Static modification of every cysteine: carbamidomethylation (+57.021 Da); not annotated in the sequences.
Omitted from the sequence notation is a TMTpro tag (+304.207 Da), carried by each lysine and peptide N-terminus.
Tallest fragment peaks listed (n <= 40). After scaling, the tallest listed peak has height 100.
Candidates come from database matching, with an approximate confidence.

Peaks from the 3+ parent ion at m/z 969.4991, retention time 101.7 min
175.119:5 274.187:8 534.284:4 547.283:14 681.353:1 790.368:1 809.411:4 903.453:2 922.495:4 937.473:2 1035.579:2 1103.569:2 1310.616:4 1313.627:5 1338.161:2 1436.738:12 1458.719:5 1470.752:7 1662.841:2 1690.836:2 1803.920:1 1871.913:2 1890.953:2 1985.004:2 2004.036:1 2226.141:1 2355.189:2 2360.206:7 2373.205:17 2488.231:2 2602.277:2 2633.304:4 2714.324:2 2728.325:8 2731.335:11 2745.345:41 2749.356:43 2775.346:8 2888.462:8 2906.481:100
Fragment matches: 175.119 y1 +R; 274.187 y2 +V; 547.283 y5 +SGE; 790.368 y7 +QD; 903.453 y8 +L; 1103.569 y10 +SL; 1436.738 y13 +GYL; 1871.913 y17; 1985.004 y18 +I; 2226.141 y20 +QL; 2373.205 y21 +F; 2488.231 y22 +D; 534.284 b2 +ND; 681.353 b3 +F; 809.411 b4 +Q; 922.495 b5 +L; 1035.579 b6 +I; 1470.752 b10; 1690.836 b12 +GY; 1803.920 b13 +L; 1890.953 b14 +S; 2004.036 b15 +L; 2360.206 b18 +LQD; 2633.304 b21 +SGE; 2355.189 y21-H2O; 1662.841 a12; 2906.481 p
Match: NDFQLIGIQDGYLSLLQDSGEVR + a sodium ion in place of a proton (+21.982 Da) (site open) (90%)
Precursor neutral mass: 2905.475 Da

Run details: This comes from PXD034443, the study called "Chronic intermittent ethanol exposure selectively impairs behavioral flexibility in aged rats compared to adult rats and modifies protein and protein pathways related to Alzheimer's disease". Organism(s): Rattus norvegicus. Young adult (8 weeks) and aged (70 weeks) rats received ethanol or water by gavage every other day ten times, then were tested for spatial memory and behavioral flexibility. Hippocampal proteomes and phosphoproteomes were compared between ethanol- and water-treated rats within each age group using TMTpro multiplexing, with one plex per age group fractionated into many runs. Digestion of the proteins employed trypsin. Which instrument? Q Exactive HF.